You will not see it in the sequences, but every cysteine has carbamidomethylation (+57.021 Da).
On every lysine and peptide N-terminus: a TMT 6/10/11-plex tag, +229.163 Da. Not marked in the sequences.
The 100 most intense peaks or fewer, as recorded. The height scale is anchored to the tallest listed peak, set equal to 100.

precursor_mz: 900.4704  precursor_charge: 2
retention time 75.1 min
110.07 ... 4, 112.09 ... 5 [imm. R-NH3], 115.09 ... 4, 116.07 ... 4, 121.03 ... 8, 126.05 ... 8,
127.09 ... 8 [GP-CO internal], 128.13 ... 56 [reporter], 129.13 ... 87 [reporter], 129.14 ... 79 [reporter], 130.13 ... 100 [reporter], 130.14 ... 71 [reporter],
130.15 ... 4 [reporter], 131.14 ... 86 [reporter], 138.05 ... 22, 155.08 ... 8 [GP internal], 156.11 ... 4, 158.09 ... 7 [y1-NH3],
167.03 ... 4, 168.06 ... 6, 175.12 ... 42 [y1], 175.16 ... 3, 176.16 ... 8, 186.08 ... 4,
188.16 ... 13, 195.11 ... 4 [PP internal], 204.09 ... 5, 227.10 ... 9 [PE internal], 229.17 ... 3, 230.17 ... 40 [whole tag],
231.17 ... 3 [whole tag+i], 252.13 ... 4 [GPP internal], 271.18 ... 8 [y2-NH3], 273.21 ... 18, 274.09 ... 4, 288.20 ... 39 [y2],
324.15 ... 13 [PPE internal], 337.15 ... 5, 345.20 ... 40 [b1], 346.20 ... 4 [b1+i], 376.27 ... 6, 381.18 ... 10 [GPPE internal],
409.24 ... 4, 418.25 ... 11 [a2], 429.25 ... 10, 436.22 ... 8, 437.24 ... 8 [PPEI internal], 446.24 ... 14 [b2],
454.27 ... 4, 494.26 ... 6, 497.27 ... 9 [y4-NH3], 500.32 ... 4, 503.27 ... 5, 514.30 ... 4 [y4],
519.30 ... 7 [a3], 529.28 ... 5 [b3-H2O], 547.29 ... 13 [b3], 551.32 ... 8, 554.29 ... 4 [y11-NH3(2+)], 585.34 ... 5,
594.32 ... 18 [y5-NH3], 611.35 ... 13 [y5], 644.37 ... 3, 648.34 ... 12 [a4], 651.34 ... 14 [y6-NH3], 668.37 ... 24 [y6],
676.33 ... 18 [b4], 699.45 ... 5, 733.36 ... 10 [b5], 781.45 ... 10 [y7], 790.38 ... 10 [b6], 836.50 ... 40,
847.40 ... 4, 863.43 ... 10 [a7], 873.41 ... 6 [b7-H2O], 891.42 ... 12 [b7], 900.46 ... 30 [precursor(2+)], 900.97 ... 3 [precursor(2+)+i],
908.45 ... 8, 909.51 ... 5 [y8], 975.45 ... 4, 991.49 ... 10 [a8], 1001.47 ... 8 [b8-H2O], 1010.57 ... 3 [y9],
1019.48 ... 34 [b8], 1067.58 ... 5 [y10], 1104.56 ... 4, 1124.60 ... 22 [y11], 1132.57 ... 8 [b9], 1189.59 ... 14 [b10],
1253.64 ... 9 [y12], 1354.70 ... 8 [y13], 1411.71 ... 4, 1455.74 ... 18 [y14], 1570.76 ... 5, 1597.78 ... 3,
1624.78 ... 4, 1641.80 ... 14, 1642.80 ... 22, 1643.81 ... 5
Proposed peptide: DTTEGGTQIGPPEIR [0.99]
PTMs: only the fixed ones
Calculated mass: 1798.9264 Da
Mass error: -0.1 ppm
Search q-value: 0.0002
Organism: Homo sapiens
Precursor neutral mass: 1798.926 Da
Order not fixed by the main ion series: P12-E13

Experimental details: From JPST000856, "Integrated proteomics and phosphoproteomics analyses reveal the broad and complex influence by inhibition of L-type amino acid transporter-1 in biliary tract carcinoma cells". Sample source (organism): Homo sapiens. The sample: strain: KKU-100; material: biliary tract cancer cells; extract: whole proteome. Proteins were proteolysed with trypsin. MS/MS acquired on Q Exactive.